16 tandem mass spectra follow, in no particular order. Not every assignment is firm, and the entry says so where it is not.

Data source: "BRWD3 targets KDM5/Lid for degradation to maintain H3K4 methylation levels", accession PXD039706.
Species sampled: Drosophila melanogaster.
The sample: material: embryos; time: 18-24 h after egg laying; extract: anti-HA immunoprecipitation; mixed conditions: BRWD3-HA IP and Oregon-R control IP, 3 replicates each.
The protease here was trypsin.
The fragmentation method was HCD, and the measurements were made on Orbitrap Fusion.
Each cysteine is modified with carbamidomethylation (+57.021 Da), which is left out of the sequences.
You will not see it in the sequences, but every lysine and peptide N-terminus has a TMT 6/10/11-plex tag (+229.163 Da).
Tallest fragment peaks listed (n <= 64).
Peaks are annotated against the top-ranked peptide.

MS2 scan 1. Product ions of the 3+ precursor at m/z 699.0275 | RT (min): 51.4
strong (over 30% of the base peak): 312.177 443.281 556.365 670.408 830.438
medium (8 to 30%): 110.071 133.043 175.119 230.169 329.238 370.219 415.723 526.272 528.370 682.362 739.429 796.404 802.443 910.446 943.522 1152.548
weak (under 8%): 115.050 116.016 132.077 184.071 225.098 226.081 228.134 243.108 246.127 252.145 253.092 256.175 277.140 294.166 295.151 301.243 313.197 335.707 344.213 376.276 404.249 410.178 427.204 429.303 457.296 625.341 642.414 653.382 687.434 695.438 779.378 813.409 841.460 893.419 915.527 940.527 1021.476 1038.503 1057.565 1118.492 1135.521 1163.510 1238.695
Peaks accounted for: 175.119 [y1 +R] | 312.177 [y2 +H] | 427.204 [y3 +D] | 526.272 [y4 +V] | 625.341 [y5 +V] | 682.362 [y6 +G] | 796.404 [y7 +N] | 910.446 [y8 +N] | 1038.503 [y9 +Q] | 1152.548 [y10 +N] | 329.238 [b1 +V] | 443.281 [b2 +N] | 556.365 [b3 +I] | 670.408 [b4 +N] | 830.438 [b5 +C] | 943.522 [b6 +I] | 1057.565 [b7 +N] | 294.166 [y2-H2O] | 295.151 [y2-NH3] | 410.178 [y3-NH3] | 779.378 [y7-NH3] | 893.419 [y8-NH3] | 1021.476 [y9-NH3] | 1135.521 [y10-NH3] | 653.382 [b4-NH3] | 813.409 [b5-NH3] | 301.243 [a1] | 528.370 [a3] | 642.414 [a4] | 802.443 [a5] | 915.527 [a6] | 225.098 [int DH-CO] | 228.134 [int NI] | 243.108 [int NQ] | 253.092 [int DH] | 110.071 [imm. H] | 133.043 [imm. C(cam)] | 230.169 [tag ion]
Proposed sequence: VNINCINQNNGVVDHR
Confidence: almost certain, 99%
Protein match: GEO06356p1 (Uev1A, Q9VRL1); Taxon: Drosophila melanogaster; Residues whose order the peaks leave open: none

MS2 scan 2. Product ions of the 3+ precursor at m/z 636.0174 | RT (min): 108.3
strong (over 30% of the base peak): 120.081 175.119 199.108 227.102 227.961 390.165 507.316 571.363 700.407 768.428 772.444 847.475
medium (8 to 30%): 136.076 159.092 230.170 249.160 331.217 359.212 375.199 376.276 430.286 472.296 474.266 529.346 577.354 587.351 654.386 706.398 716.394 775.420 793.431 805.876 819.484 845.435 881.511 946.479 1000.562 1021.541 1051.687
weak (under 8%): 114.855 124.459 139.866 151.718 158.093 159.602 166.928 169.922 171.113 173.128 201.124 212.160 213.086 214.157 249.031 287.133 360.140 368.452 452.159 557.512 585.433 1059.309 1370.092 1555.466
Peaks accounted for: 175.119 [y1 +R] | 375.199 [y3 +AE] | 474.266 [y4 +V] | 587.351 [y5 +I] | 716.394 [y6 +E] | 845.435 [y7 +E] | 946.479 [y8 +T] | 359.212 [b1 +E] | 472.296 [b2 +L] | 571.363 [b3 +V] | 700.407 [b4 +E] | 847.475 [b5 +F] | 158.093 [y1-NH3] | 287.133 [y2-NH3] | 331.217 [a1] | 819.484 [a5] | 360.140 [int TEE] | 120.081 [imm. F] | 230.170 [tag ion]
Proposed sequence: ELVEFLTEEIVAER
Confidence: almost certain, 99%
Residues whose order the peaks leave open: A12-E13

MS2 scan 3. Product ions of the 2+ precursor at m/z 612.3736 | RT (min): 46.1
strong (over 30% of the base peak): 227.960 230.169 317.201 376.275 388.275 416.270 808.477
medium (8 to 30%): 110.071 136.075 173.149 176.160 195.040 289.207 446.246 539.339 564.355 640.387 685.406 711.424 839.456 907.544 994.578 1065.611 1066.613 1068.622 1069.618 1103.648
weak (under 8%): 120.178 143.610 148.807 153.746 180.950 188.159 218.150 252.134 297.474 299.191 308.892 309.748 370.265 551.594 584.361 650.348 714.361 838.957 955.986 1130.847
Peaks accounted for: 376.275 [y1 +K] | 539.339 [y2 +Y] | 640.387 [y3 +T] | 711.424 [y4 +A] | 808.477 [y5 +P] | 907.544 [y6 +V] | 317.201 [b1 +S] | 416.270 [b2 +V] | 584.361 [b4 +PA] | 685.406 [b5 +T] | 289.207 [a1] | 388.275 [a2] | 136.075 [imm. Y] | 230.169 [tag ion]
Proposed sequence: SVPATYK
Confidence: almost certain, 99%
Residues whose order the peaks leave open: none

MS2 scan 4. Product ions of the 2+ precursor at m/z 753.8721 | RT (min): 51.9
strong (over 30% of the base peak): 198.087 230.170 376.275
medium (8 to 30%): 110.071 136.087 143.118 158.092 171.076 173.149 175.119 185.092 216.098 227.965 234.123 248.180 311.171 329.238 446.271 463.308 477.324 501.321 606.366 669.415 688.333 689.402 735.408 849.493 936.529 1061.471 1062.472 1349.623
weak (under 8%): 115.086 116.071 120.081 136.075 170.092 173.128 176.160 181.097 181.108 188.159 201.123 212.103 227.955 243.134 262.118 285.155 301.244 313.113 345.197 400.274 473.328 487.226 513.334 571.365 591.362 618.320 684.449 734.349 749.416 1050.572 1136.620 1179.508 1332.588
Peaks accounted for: 175.119 [y1 +R] | 446.271 [y4 +VAT] | 618.320 [y6 +GD] | 329.238 [b1 +V] | 1061.471 [b8] | 158.092 [y1-NH3] | 301.244 [a1] | 230.170 [tag ion]
Proposed sequence: VGWSDDGDVATR
Confidence: highly likely, 90%
Residues whose order the peaks leave open: G2-D6, G7-D8, V9-T11

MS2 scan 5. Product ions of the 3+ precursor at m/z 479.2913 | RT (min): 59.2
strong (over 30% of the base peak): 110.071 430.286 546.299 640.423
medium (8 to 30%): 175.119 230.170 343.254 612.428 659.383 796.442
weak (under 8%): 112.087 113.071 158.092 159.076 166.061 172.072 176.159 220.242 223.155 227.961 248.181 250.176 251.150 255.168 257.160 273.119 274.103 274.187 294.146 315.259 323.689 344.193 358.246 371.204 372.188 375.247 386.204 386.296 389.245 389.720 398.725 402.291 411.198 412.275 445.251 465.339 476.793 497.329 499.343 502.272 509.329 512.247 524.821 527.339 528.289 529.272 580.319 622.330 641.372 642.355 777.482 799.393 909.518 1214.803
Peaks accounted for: 175.119 [y1 +R] | 274.187 [y2 +V] | 445.251 [y4 +GN] | 546.299 [y5 +T] | 659.383 [y6 +L] | 796.442 [y7 +H] | 398.725 [y7++] | 909.518 [y8 +L] | 343.254 [b1 +L] | 430.286 [b2 +S] | 527.339 [b3 +P] | 640.423 [b4 +L] | 777.482 [b5 +H] | 389.245 [b5++] | 524.821 [b8++ +LTG] | 158.092 [y1-NH3] | 257.160 [y2-NH3] | 371.204 [y3-NH3] | 528.289 [y5-H2O] | 529.272 [y5-NH3] | 641.372 [y6-H2O] | 642.355 [y6-NH3] | 389.720 [y7-H2O++] | 412.275 [b2-H2O] | 509.329 [b3-H2O] | 315.259 [a1] | 402.291 [a2] | 499.343 [a3] | 612.428 [a4] | 159.076 [int TG] | 172.072 [int GN] | 223.155 [int LH-CO] | 251.150 [int LH] | 273.119 [int TGN] | 372.188 [int TGNV] | 386.204 [int LTGN] | 110.071 [imm. H] | 112.087 [imm. R-NH3] | 230.170 [tag ion]
Proposed sequence: LSPLHLTGNVR
Confidence: almost certain, 99%
Protein match: EG:8D8.1 protein (fs(1)N, O76904); Taxon: Drosophila melanogaster; Residues whose order the peaks leave open: none

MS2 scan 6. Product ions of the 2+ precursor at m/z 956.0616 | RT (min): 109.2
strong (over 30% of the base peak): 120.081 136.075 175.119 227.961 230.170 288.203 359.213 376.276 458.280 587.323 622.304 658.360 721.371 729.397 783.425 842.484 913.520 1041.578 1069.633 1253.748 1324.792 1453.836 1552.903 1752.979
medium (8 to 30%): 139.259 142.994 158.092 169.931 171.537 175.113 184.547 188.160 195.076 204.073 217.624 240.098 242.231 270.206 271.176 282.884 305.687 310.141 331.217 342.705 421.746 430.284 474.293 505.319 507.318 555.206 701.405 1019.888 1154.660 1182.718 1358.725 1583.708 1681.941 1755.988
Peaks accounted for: 175.119 [y1 +R] | 288.203 [y2 +L] | 1069.633 [y9] | 1182.718 [y10 +L] | 1324.792 [y12 +AA] | 1453.836 [y13 +E] | 1552.903 [y14 +V] | 359.213 [b1 +E] | 458.280 [b2 +V] | 587.323 [b3 +E] | 658.360 [b4 +A] | 729.397 [b5 +A] | 842.484 [b6 +L] | 913.520 [b7 +A] | 1041.578 [b8 +Q] | 1154.660 [b9 +L] | 158.092 [y1-NH3] | 271.176 [y2-NH3] | 331.217 [a1] | 430.284 [a2] | 701.405 [a5] | 230.170 [tag ion]
Proposed sequence: EVEAALAQLVQLELR
Confidence: almost certain, 99%
Protein match: AaRS-interacting multifunctional protein 1 (AIMP1, A1Z7K8); Taxon: Drosophila melanogaster; Residues whose order the peaks leave open: V10-E13

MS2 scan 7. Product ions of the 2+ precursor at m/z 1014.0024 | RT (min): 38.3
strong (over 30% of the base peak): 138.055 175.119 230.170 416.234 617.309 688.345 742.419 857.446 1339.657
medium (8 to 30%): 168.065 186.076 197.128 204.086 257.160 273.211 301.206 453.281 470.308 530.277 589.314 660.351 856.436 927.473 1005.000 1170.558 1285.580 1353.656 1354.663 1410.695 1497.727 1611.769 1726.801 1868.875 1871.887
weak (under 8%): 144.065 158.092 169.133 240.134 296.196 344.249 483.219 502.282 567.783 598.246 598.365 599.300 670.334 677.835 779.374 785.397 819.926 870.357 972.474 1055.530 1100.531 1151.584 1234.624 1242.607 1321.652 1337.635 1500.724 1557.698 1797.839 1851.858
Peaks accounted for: 175.119 [y1 +R] | 470.308 [y4 +PVV] | 598.365 [y6 +GA] | 742.419 [y8 +GS] | 857.446 [y9 +D] | 972.474 [y10 +D] | 1100.531 [y11 +Q] | 1242.607 [y13 +AA] | 1339.657 [y14 +P] | 670.334 [y14++] | 1410.695 [y15 +A] | 1497.727 [y16 +S] | 1611.769 [y17 +N] | 1726.801 [y18 +D] | 301.206 [b1 +A] | 416.234 [b2 +D] | 530.277 [b3 +N] | 617.309 [b4 +S] | 688.345 [b5 +A] | 785.397 [b6 +P] | 856.436 [b7 +A] | 927.473 [b8 +A] | 1055.530 [b9 +Q] | 1170.558 [b10 +D] | 1285.580 [b11 +D] | 1557.698 [b15] | 158.092 [y1-NH3] | 257.160 [y2-NH3] | 453.281 [y4-NH3] | 1321.652 [y14-H2O] | 599.300 [b4-H2O] | 273.211 [a1] | 502.282 [a3] | 589.314 [a4] | 660.351 [a5] | 1005.000 [prec-H2O++] | 169.133 [int PV-CO] | 197.128 [int PV] | 240.134 [int APA] | 296.196 [int PVV] | 483.219 [int PAAQD] | 598.246 [int PAAQDD] | 230.170 [tag ion]
Proposed sequence: ADNSAPAAQDDGSGAPVVR
Confidence: almost certain, 99%
Residues whose order the peaks leave open: G12-S13, G14-A15, P16-V18

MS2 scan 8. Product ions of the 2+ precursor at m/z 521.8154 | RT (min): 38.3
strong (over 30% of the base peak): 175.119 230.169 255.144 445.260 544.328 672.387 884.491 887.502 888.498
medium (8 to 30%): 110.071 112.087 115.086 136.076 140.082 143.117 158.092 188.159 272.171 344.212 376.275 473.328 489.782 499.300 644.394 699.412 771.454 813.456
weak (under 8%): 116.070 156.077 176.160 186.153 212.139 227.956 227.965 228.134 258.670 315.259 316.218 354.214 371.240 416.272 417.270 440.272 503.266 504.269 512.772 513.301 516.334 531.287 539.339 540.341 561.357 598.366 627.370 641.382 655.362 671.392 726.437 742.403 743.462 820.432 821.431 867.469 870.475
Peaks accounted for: 175.119 [y1 +R] | 272.171 [y2 +P] | 371.240 [y3 +V] | 499.300 [y4 +Q] | 598.366 [y5 +V] | 699.412 [y6 +T] | 344.212 [b1 +N] | 445.260 [b2 +T] | 544.328 [b3 +V] | 672.387 [b4 +Q] | 771.454 [b5 +V] | 158.092 [y1-NH3] | 255.144 [y2-NH3] | 354.214 [y3-NH3] | 655.362 [b4-NH3] | 316.218 [a1] | 417.270 [a2] | 516.334 [a3] | 644.394 [a4] | 743.462 [a5] | 513.301 [prec-NH3++] | 228.134 [int VQ] | 112.087 [imm. R-NH3] | 230.169 [tag ion]
Proposed sequence: NTVQVPR
Confidence: almost certain, 99%
Protein match: LD45152p (Sf3b2, Q9VQK7); Taxon: Drosophila melanogaster; Residues whose order the peaks leave open: none

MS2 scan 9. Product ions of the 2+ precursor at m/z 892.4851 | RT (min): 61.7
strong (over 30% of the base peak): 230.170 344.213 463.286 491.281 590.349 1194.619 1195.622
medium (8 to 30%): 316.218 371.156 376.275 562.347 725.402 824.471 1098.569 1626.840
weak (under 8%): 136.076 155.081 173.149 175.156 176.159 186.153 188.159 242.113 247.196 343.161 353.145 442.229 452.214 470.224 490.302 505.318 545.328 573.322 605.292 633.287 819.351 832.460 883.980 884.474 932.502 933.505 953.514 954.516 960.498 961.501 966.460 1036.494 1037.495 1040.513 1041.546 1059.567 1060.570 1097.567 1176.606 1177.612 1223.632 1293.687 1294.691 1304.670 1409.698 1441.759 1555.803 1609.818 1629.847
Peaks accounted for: 376.275 [y1 +K] | 505.318 [y2 +E] | 725.402 [y4 +YG] | 824.471 [y5 +V] | 953.514 [y6 +E] | 1097.567 [y8 +GS] | 1194.619 [y9 +P] | 1293.687 [y10 +V] | 344.213 [b1 +N] | 491.281 [b2 +F] | 590.349 [b3 +V] | 960.498 [b7] | 1059.567 [b8 +V] | 1176.606 [y9-H2O] | 573.322 [b3-NH3] | 1041.546 [b8-H2O] | 316.218 [a1] | 463.286 [a2] | 932.502 [a7] | 155.081 [int PG] | 242.113 [int PGS] | 371.156 [int PGSE] | 470.224 [int PGSEV] | 633.287 [int PGSEVY] | 136.076 [imm. Y] | 230.170 [tag ion] | 933.505 [a7 isotope] | 954.516 [y6 isotope]
Proposed sequence: NFVPGSEVYGEK
Confidence: almost certain, 99%
Protein match: rRNA 2'-O-methyltransferase fibrillarin (Fib, Q9W1V3); Taxon: Drosophila melanogaster; Residues whose order the peaks leave open: G5-S6, Y9-G10

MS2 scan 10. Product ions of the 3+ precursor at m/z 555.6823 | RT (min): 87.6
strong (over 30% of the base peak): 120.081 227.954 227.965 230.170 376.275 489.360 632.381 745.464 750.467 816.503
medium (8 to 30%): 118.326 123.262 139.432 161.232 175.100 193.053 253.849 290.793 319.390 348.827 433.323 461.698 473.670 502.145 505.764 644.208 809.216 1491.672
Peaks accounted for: 376.275 [y1 +K] | 489.360 [y2 +I] | 750.467 [y4 +NF] | 632.381 [b4] | 745.464 [b5 +I] | 816.503 [b6 +A] | 120.081 [imm. F] | 230.170 [tag ion]
Proposed sequence: TLTSIAVNFIK
Confidence: almost certain, 99%
Protein match: Similar to semaphorin-I (Sema1b, O44253); Taxon: Drosophila melanogaster; Residues whose order the peaks leave open: T1-S4, N8-F9

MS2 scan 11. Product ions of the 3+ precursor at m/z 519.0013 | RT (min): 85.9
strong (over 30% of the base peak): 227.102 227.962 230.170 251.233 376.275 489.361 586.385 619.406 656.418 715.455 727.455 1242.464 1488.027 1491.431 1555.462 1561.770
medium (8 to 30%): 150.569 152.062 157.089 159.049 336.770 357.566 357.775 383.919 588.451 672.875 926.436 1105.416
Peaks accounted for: 376.275 [y1 +K] | 489.361 [y2 +L] | 715.455 [y4 +PE] | 656.418 [b4] | 727.455 [b5 +A] | 230.170 [tag ion]
Proposed sequence: LLEAAIPELK
Confidence: almost certain, 99%
Protein match: Malate dehydrogenase, mitochondrial (Mdh2, Q9VEB1); Taxon: Drosophila melanogaster; Residues whose order the peaks leave open: L1-A4, P7-E8

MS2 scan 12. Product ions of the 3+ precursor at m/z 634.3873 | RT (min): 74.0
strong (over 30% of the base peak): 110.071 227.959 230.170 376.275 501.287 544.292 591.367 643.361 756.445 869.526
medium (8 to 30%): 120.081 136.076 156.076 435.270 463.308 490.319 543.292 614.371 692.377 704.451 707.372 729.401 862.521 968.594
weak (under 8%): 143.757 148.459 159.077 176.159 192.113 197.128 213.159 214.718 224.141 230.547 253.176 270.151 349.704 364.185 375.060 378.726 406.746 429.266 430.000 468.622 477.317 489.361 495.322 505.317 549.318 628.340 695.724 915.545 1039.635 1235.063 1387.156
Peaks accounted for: 376.275 [y1 +K] | 490.319 [y2 +N] | 591.367 [y3 +T] | 704.451 [y4 +L] | 862.521 [y6 +GT] | 429.266 [b2 +QA] | 544.292 [b3 +D] | 643.361 [b4 +V] | 756.445 [b5 +I] | 869.526 [b6 +I] | 968.594 [b7 +V] | 1039.635 [b8 +A] | 915.545 [y7-H2O] | 159.077 [int GT] | 213.159 [int VI] | 230.170 [tag ion]
Proposed sequence: QADVIIVAGTLTNK
Confidence: more likely than not, 70%
Not ruled out: QADVLIVAGTLTNK (less likely, 30%)
The I/L forms fit the peaks equally well.

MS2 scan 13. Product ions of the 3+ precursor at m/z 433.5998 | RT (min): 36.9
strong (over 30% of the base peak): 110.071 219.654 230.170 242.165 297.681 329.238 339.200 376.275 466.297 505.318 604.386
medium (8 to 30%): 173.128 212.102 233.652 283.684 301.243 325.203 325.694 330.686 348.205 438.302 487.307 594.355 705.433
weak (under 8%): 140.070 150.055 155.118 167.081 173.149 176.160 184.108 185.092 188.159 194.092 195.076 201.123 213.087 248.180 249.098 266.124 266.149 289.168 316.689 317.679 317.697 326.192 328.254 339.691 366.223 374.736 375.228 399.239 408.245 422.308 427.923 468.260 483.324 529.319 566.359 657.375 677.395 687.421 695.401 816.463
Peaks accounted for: 376.275 [y1 +K] | 505.318 [y2 +E] | 604.386 [y3 +V] | 705.433 [y4 +T] | 329.238 [b1 +V] | 466.297 [b2 +H] | 233.652 [b2++] | 594.355 [b3 +Q] | 297.681 [b3++] | 695.401 [b4 +T] | 348.205 [b4++] | 487.307 [y2-H2O] | 687.421 [y4-H2O] | 816.463 [y5-NH3] | 408.245 [y5-H2O++] | 289.168 [b3-NH3++] | 677.395 [b4-H2O] | 339.200 [b4-H2O++] | 339.691 [b4-NH3++] | 301.243 [a1] | 438.302 [a2] | 566.359 [a3] | 427.923 [prec-NH3+++] | 173.128 [int TV-CO] | 201.123 [int TV] | 266.124 [int HQ] | 110.071 [imm. H] | 230.170 [tag ion]
Proposed sequence: VHQTVEK
Confidence: almost certain, 99%
Protein match: Kinesin-like protein (pav, Q8SXT9); Taxon: Drosophila melanogaster; Residues whose order the peaks leave open: none

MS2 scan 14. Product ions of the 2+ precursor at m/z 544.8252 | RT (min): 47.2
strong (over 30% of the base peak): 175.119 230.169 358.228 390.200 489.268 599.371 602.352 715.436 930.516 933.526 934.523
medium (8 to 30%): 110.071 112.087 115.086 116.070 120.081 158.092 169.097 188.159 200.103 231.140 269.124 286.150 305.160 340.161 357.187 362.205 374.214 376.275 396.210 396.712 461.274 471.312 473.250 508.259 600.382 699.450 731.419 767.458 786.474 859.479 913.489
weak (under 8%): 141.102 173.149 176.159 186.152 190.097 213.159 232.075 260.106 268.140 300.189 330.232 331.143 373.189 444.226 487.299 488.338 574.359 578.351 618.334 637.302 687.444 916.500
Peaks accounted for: 175.119 [y1 +R] | 374.214 [y3 +AQ] | 487.299 [y4 +I] | 600.382 [y5 +L] | 699.450 [y6 +V] | 390.200 [b1 +C] | 489.268 [b2 +V] | 602.352 [b3 +L] | 715.436 [b4 +I] | 786.474 [b5 +A] | 158.092 [y1-NH3] | 286.150 [y2-NH3] | 357.187 [y3-NH3] | 362.205 [a1] | 461.274 [a2] | 574.359 [a3] | 687.444 [a4] | 112.087 [imm. R-NH3] | 230.169 [tag ion]
Proposed sequence: CVLIAQR
Confidence: almost certain, 99%
Protein match: Myosin heavy chain 95F (jar, Q01989); Taxon: Drosophila melanogaster; Residues whose order the peaks leave open: none

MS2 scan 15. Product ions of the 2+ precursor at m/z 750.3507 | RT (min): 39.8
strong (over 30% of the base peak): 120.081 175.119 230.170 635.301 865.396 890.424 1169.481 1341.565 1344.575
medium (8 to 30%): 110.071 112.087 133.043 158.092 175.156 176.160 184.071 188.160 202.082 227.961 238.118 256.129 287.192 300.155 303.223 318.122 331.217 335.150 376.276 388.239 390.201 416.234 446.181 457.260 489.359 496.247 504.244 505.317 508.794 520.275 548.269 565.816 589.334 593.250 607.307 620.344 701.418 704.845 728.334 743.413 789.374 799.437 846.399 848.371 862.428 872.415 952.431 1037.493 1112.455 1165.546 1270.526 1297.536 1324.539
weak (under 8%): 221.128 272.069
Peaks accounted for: 175.119 [y1 +R] | 335.150 [y2 +C] | 865.396 [y7] | 952.431 [y8 +S] | 1112.455 [y9 +C] | 1169.481 [y10 +G] | 331.217 [b1 +T] | 388.239 [b2 +G] | 548.269 [b3 +C] | 635.301 [b4 +S] | 789.374 [b6 +PG] | 890.424 [b7 +T] | 1037.493 [b8 +F] | 1165.546 [b9 +Q] | 158.092 [y1-NH3] | 318.122 [y2-NH3] | 446.181 [y3-NH3] | 593.250 [y4-NH3] | 848.371 [y7-NH3] | 872.415 [b7-H2O] | 303.223 [a1] | 520.275 [a3] | 607.307 [a4] | 862.428 [a7] | 238.118 [int PGT-H2O] | 256.129 [int PGT] | 112.087 [imm. R-NH3] | 120.081 [imm. F] | 133.043 [imm. C(cam)] | 230.170 [tag ion]
Proposed sequence: TGCSPGTFQCR
Confidence: almost certain, 99%
Protein match: Ecdysone-inducible gene E1 (ImpE1, Q9VSJ0); Taxon: Drosophila melanogaster; Residues whose order the peaks leave open: P5-G6

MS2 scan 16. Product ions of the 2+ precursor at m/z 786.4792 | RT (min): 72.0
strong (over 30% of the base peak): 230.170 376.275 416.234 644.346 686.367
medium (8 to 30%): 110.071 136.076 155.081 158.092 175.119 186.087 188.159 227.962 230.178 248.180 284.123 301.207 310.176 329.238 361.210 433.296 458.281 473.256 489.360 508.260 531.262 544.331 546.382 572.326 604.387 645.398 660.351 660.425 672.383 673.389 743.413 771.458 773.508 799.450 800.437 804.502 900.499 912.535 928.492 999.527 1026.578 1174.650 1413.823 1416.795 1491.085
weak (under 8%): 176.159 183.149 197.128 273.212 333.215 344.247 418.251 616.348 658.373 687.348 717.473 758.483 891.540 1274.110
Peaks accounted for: 376.275 [y1 +K] | 433.296 [y2 +G] | 546.382 [y3 +L] | 660.425 [y4 +N] | 773.508 [y5 +L] | 301.207 [b1 +A] | 416.234 [b2 +D] | 473.256 [b3 +G] | 572.326 [b4 +V] | 686.367 [b5 +N] | 799.450 [b6 +I] | 912.535 [b7 +L] | 1026.578 [b8 +N] | 273.212 [a1] | 544.331 [a4] | 658.373 [a5] | 771.458 [a6] | 230.170 [tag ion]
Proposed sequence: ADGVNILNLGK
Confidence: almost certain, 99%
Residues whose order the peaks leave open: none